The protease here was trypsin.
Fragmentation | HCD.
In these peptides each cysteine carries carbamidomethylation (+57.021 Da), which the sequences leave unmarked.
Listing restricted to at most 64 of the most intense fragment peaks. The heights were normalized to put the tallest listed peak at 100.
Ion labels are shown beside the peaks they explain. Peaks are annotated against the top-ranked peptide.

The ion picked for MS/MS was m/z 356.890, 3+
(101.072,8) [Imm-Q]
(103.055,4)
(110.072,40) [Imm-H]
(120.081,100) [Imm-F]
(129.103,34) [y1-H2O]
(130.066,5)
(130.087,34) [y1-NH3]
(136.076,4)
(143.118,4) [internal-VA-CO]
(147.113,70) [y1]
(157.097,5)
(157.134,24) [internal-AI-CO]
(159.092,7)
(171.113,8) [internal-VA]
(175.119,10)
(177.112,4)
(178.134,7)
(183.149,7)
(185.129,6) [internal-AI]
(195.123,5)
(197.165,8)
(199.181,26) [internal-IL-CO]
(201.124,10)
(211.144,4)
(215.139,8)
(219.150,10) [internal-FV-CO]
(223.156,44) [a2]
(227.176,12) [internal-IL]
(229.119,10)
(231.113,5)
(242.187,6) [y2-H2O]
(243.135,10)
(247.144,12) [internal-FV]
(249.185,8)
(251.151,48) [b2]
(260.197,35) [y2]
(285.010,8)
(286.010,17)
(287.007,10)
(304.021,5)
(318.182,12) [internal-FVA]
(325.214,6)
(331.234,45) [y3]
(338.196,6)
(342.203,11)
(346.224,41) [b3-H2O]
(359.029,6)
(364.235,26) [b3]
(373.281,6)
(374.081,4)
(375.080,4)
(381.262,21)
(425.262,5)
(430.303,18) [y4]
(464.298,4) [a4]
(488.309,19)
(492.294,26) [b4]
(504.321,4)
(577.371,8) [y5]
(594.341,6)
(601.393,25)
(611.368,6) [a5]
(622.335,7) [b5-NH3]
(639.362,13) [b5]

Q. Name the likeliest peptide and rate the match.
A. HILQFVAIK (0.99)

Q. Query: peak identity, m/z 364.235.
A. That's b3 at m/z 364.235, in other words the first 3 residues (HIL), charge 1+.